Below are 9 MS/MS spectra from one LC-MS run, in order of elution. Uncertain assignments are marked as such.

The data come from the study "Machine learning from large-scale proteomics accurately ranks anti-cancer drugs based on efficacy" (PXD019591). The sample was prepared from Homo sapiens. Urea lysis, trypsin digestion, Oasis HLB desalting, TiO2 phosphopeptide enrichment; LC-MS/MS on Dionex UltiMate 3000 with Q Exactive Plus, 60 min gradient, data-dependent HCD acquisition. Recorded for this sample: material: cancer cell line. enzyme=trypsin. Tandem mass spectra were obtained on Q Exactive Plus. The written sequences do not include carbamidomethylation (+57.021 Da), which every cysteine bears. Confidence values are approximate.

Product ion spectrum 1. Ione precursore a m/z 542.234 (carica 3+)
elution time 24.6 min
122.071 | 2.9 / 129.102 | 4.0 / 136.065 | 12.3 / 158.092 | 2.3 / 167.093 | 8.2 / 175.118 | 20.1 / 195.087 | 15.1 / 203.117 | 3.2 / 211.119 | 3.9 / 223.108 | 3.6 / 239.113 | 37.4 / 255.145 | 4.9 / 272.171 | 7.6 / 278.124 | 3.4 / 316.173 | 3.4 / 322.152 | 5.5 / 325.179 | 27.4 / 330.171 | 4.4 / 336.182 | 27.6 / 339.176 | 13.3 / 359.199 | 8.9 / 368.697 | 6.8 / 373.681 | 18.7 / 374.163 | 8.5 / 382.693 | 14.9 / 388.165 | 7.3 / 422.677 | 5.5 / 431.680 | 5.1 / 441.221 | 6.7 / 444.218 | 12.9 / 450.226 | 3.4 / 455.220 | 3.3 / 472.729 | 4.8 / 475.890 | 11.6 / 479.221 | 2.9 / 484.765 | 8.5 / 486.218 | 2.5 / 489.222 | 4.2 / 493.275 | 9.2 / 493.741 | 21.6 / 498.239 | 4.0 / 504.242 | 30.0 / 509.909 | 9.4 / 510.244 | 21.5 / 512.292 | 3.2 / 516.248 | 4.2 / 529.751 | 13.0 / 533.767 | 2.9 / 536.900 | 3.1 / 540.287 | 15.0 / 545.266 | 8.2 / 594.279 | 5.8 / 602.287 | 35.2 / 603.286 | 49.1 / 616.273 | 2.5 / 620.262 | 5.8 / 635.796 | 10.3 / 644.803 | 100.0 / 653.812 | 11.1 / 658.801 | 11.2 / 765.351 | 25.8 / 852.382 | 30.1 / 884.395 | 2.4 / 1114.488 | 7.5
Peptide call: THT[Phospho]FNSGEARPGDR [95%]
Modified residues: phosphorylation on T3 | Chemical formula: C63H98N23O26P | From protein: Semaphorin-6B (SEMA6B, Q9H3T3) | Location: 846-859 | Measured neutral mass: 1623.680 Da | Order taken from the database: T1-H2, S6-E8, A9-R10, P11-D13
Peak identities:
- y(1), 175.12
- y(4), 444.22
- y(6)++, 336.18
- y(9)++, 472.73
- y(10)++, 529.75
- y(11)++, 603.29
- b(2), 239.11
- y(1)-NH3, 158.09
- y(11)-H2O++, 594.28
- y(12)-H3PO4++, 644.80
- b(3)-H3PO4, 322.15
- a(2), 211.12

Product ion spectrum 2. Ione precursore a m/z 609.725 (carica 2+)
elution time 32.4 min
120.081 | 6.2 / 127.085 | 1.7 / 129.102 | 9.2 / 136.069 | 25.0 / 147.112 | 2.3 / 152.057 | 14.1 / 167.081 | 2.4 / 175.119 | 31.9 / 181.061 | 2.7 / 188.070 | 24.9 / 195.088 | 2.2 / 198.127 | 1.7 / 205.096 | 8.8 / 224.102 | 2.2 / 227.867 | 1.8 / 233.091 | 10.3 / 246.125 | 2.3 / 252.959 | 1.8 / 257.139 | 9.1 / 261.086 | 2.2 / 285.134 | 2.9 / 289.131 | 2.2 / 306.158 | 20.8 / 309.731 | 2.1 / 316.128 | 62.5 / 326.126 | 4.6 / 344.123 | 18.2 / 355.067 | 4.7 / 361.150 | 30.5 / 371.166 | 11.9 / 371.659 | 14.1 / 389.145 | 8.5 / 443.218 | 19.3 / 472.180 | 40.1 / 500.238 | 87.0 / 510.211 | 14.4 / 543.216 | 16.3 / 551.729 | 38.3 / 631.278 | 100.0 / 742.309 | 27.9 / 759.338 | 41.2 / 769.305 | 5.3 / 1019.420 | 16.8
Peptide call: ES[Phospho]YQMGHMR [90%] or ESY[Phospho]QMGHMR [10%]
These differ only in where the modification sits.
Modified residues: phosphorylation on S2 | Chemical formula: C46H72N15O18PS2 | From protein: Disintegrin and metalloproteinase domain-containing protein 10 (ADAM10, O14672) | Location: 739-747 | Measured neutral mass: 1217.435 Da | Order taken from the database: E1-Y3
Peak identities (best match):
- y(1), 175.12
- y(2), 306.16
- y(3), 443.22
- y(4), 500.24
- y(5), 631.28
- y(6), 759.34
- y(2)-NH3, 289.13
- y(6)-NH3, 742.31
- y(6)-NH3++, 371.66
- int GH, 195.09
- int MGH, 326.13

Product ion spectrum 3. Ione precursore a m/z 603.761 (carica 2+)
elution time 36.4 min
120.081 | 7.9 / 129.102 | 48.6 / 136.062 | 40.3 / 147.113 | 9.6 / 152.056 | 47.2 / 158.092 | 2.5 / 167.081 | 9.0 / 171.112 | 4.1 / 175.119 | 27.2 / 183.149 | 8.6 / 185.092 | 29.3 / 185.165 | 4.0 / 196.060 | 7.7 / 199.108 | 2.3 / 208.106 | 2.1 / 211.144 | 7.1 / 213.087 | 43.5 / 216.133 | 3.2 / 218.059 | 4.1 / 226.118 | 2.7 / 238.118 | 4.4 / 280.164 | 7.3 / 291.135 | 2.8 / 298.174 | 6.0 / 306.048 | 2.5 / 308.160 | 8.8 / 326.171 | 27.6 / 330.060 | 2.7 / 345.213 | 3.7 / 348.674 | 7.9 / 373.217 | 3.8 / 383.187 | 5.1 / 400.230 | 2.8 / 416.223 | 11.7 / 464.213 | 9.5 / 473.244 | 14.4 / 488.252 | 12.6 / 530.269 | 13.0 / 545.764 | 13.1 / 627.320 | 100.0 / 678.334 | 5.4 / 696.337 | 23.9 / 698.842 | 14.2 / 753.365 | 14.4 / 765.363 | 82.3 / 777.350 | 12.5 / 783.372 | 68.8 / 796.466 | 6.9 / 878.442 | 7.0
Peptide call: DPLSS[Phospho]PGGPGSR [99%]
Modified residues: phosphorylation on S5 | Chemical formula: C46H76N15O21P | From protein: Echinoderm microtubule-associated protein-like 3 (EML3, Q32P44) | Location: 194-205 | Measured neutral mass: 1205.507 Da | Order taken from the database: D1-P2, S4-S5, P9-S11
Peak identities:
- y(1), 175.12
- y(4), 416.22
- y(5), 473.24
- y(6), 530.27
- y(7), 627.32
- b(2), 213.09
- b(3), 326.17
- y(1)-NH3, 158.09
- y(8)-H3PO4, 696.34
- y(8)-H3PO4++, 348.67
- y(9)-H3PO4, 783.37
- b(3)-H2O, 308.16
- a(2), 185.09
- a(3), 298.17
- int PL-CO, 183.15
- int PL, 211.14

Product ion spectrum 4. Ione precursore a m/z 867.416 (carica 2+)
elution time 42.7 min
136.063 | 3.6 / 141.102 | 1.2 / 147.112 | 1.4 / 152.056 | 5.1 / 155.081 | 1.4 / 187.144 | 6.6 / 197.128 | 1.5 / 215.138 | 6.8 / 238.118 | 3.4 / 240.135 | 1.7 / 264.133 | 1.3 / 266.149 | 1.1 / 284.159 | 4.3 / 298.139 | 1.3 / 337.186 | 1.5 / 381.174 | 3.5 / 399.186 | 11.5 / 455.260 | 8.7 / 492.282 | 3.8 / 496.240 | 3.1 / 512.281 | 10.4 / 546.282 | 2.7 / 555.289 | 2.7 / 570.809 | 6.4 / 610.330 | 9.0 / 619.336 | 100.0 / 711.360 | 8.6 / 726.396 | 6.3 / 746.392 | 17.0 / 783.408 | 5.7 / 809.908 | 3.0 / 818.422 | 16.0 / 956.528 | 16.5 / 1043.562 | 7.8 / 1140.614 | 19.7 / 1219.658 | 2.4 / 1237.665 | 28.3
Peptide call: TLS[Phospho]DPPSPLPHGPPNK [99%]
Modified residues: phosphorylation on S3 | Chemical formula: C74H117N20O26P | From protein: Arf-GAP with SH3 domain, ANK repeat and PH domain-containing protein 1 (ASAP1, Q9ULH1) | Location: 837-852 | Measured neutral mass: 1732.817 Da | Order taken from the database: T1-L2, S3-D4, P8-L9, P10-H11, P13-N15
Peak identities:
- y(1), 147.11
- y(4), 455.26
- y(5), 512.28
- y(7), 746.39
- y(9), 956.53
- y(10), 1043.56
- y(11), 1140.61
- y(11)++, 570.81
- y(12), 1237.67
- y(12)++, 619.34
- b(2), 215.14
- y(12)-H2O, 1219.66
- y(12)-H2O++, 610.33
- y(14)-H3PO4++, 711.36
- b(2)-H2O, 197.13
- b(3)-H3PO4, 284.16
- b(4)-H3PO4, 399.19
- b(5)-H3PO4, 496.24
- a(2), 187.14
- precursor-H3PO4++, 818.42
- int GP, 155.08
- int PPSPL, 492.28

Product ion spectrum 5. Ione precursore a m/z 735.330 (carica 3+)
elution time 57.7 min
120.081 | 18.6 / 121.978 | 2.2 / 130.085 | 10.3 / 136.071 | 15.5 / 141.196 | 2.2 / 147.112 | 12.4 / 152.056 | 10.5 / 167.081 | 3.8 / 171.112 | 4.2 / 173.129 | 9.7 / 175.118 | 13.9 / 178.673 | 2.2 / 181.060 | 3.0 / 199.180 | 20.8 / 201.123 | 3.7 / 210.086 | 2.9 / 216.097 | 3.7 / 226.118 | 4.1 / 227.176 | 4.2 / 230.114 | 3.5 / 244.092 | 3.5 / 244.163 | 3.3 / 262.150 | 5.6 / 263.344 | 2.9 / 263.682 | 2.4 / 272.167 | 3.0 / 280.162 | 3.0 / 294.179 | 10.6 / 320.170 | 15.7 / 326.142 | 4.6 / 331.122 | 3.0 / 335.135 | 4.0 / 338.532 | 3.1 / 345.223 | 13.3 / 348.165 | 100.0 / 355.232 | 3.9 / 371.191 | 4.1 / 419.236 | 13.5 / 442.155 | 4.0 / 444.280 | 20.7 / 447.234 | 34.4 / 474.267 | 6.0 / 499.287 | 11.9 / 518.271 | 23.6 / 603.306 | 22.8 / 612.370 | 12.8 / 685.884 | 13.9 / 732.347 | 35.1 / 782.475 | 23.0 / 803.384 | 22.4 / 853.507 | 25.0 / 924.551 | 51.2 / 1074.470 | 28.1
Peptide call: ILQSQDFSLDS[Phospho]SAEEEGLR [65%] or ILQSQDFSLDSS[Phospho]AEEEGLR [25%] or ILQSQDFS[Phospho]LDSSAEEEGLR [5%]
These differ only in where the modification sits.
From protein: EEIG family member 2 (EEIG2, Q5T8I3) | Location: 310-328 | Measured neutral mass: 2202.968 Da
Peak identities (best match):
- y(1), 175.12
- y(3), 345.22
- y(4), 474.27
- y(5), 603.31
- y(6), 732.35
- y(7), 803.38
- b(2), 227.18
- b(3), 355.23
- y(10)-H3PO4, 1074.47
- a(2), 199.18
- int SQD, 331.12
- imm(F), 120.08

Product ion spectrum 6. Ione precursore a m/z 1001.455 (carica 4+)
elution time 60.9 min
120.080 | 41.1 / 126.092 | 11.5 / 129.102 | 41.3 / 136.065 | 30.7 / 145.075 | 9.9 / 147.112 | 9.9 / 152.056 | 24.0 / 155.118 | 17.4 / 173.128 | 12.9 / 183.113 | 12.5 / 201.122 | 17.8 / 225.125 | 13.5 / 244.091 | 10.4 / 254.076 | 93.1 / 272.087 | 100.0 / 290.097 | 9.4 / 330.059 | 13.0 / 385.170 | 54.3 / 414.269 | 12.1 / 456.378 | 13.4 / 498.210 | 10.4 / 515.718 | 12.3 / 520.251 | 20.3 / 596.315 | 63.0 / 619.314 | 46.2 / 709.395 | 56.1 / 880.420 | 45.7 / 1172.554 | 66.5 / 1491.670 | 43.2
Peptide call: DSSLPGDLHVTSGPES[Phospho]PFNNIFNDVDKSEDLPSHQK [30%] or DSSLPGDLHVTS[Phospho]GPESPFNNIFNDVDKSEDLPSHQK [15%] or DSSLPGDLHVT[Phospho]SGPESPFNNIFNDVDKSEDLPSHQK [5%]
These differ only in where the modification sits.
Measured neutral mass: 4001.791 Da
Peak identities (best match):
- y(1), 147.11
- y(5), 596.32
- y(6), 709.40
- y(20)++, 1172.55
- y(26)++, 1491.67
- b(3), 290.10
- y(1)-H2O, 129.10
- b(3)-H2O, 272.09
- b(4)-H2O, 385.17
- int SL-CO, 173.13
- int SL-H2O, 183.11
- int SL, 201.12
- int PGDLH, 520.25
- int PGDLHV, 619.31
- imm(F), 120.08

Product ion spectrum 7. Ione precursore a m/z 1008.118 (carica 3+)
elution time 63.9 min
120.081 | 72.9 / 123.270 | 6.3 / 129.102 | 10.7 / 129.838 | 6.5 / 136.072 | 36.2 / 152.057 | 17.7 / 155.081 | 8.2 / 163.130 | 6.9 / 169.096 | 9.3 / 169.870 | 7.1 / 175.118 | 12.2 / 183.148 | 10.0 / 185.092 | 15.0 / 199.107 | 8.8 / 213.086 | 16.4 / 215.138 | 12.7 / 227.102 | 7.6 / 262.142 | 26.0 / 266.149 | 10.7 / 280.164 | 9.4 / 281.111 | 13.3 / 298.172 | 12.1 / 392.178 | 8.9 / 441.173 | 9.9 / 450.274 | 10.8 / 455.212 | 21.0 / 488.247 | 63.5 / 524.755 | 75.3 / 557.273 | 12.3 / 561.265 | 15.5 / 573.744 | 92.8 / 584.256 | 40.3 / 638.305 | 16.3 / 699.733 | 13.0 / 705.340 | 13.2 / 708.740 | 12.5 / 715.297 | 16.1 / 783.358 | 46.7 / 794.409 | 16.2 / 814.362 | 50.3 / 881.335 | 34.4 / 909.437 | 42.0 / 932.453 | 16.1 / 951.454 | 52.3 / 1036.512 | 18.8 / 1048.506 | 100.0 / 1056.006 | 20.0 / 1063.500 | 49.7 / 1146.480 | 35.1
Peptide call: DPLEEMVPLSHLEEEQPPAPES[Phospho]PESR [90%]
Modified residues: phosphorylation on S22 | Chemical formula: C126H197N32O50PS | From protein: Microtubule-associated serine/threonine-protein kinase 3 (MAST3, O60307) | Location: 327-352 | Measured neutral mass: 3021.332 Da | Order taken from the database: D1-P2, L3-E4, P8-Q16, P17-A19, P20-S22, P23-S25
Peak identities:
- y(1), 175.12
- y(4), 488.25
- y(7), 881.34
- y(7)++, 441.17
- y(10), 1146.48
- y(10)++, 573.74
- b(2), 213.09
- b(4), 455.21
- b(5), 584.26
- b(6), 715.30
- b(7), 814.36
- y(5)-H3PO4, 557.27
- y(7)-H3PO4, 783.36
- y(7)-H3PO4++, 392.18
- y(9)-H3PO4, 951.45
- y(10)-H3PO4, 1048.51
- y(10)-H3PO4++, 524.76
- y(19)-H3PO4++, 1056.01
- a(2), 185.09
- a(3), 298.17
- int PA, 169.10
- int PE-CO, 199.11
- int PE, 227.10
- int PPA, 266.15

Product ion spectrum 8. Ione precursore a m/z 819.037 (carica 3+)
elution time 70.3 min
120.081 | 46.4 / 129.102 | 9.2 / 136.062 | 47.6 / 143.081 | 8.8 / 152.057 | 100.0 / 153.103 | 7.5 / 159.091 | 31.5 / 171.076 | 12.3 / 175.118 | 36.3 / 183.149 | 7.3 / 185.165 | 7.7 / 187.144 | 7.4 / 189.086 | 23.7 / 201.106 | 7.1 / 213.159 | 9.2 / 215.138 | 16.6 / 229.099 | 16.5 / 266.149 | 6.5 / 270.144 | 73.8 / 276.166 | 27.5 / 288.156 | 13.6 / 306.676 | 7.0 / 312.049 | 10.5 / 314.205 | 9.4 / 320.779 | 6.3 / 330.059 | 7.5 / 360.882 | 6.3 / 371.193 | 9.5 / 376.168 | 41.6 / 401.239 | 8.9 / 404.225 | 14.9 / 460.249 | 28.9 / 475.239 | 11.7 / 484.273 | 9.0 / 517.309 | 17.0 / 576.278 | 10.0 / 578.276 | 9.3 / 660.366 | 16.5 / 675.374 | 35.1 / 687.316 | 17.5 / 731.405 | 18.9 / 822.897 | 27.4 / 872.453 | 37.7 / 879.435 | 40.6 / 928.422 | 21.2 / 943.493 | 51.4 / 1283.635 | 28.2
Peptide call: STVLTPMFVET[Phospho]QAS[Phospho]QGTLQTR [90%] or STVLT[Phospho]PMFVETQAS[Phospho]QGTLQTR [10%]
These differ only in where the modification sits.
Modified residues: phosphorylation on T11 and phosphorylation on S14 | Chemical formula: C98H165N27O40P2S | From protein: DNA-dependent protein kinase catalytic subunit (PRKDC, P78527) | Location: 2599-2619 | Measured neutral mass: 2454.089 Da | Order taken from the database: S1-T2, T5-Q15, G16-T17
Peak identities (best match):
- y(1), 175.12
- y(2), 276.17
- y(3), 404.23
- y(4), 517.31
- y(6), 675.37
- b(2), 189.09
- b(3), 288.16
- b(4), 401.24
- y(8)-H3PO4, 872.45
- y(9)-H3PO4, 943.49
- y(16)-H3PO4++, 928.42
- b(2)-H2O, 171.08
- b(3)-H2O, 270.14
- b(5)-H2O, 484.27
- int VL-CO, 185.17
- int LT-CO, 187.14
- int PM-CO, 201.11
- int VL, 213.16
- int LT, 215.14
- int PM, 229.10
- int TVL, 314.21
- int PMF, 376.17
- int PMFV, 475.24
- imm(F), 120.08

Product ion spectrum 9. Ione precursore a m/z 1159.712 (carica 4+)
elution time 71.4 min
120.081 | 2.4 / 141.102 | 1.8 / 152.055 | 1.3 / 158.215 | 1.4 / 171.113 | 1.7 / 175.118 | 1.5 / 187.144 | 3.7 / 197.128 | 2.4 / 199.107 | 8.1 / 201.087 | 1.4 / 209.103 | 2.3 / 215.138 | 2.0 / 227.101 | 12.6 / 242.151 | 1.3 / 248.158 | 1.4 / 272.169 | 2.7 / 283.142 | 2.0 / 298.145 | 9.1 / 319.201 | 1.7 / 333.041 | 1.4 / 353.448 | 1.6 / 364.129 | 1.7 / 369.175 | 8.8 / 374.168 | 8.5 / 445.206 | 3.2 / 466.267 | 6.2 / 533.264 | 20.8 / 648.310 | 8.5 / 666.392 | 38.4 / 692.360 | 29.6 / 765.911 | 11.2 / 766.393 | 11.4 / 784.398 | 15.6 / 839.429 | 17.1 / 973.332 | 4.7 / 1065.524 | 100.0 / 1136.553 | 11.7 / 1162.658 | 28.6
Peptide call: DDPPTHS[Phospho]QPDSDDEAEEIQWS[Phospho]DDENTATLTAPEFPEFATK [10%] or DDPPTHS[Phospho]QPDSDDEAEEIQWSDDENTAT[Phospho]LTAPEFPEFATK [10%] or DDPPTHS[Phospho]QPDSDDEAEEIQWSDDENT[Phospho]ATLTAPEFPEFATK [5%]
These differ only in where the modification sits.
Measured neutral mass: 4634.819 Da
Peak identities (best match):
- y(2), 248.16
- y(3), 319.20
- y(4), 466.27
- y(6), 692.36
- y(7), 839.43
- y(9), 1065.52
- y(9)++, 533.26
- y(10), 1136.55
- b(17)++, 973.33
- int PT-CO, 171.11
- int TL-CO, 187.14
- int TL-H2O, 197.13
- int PT, 199.11
- int EA, 201.09
- int TL, 215.14
- int PE, 227.10
- int IQ, 242.15
- int PEF, 374.17
- int APEF, 445.21
- imm(F), 120.08